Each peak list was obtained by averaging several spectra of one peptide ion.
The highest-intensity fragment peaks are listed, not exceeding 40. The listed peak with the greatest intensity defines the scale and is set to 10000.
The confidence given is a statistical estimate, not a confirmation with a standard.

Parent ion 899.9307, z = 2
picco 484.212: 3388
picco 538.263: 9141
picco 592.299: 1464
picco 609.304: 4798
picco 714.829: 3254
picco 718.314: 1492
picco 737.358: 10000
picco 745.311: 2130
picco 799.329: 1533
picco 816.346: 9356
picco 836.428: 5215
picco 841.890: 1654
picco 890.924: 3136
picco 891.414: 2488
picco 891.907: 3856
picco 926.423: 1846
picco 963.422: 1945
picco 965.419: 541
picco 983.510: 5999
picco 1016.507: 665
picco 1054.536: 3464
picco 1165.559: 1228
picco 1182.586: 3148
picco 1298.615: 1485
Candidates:
* [Acetyl]-GGLTMDQAFVQAPEHR	confident
Formula: C77H119N23O25S
Theoretical neutral mass: 1797.8468 Da
Intensity explained: 84%
Residues the ladder does not order: G1-T4, M5-D6, P13-R16
Matched peaks: b5-H2O at 484.21; y4 at 538.26; y5 at 609.30; y12++ at 714.83; y6 at 737.36; b7 at 745.31; b8-NH3 at 799.33; b8 at 816.35; y7 at 836.43; y15-NH3++ at 841.89; precursor-H2O++ at 890.92; precursor-NH3++ at 891.41; precursor-NH3++ 13C at 891.91; b9 at 963.42; y9 at 1054.54; y10-NH3 at 1165.56; y10 at 1182.59

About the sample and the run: Sample from Zea mays. Precursors were fragmented using CID.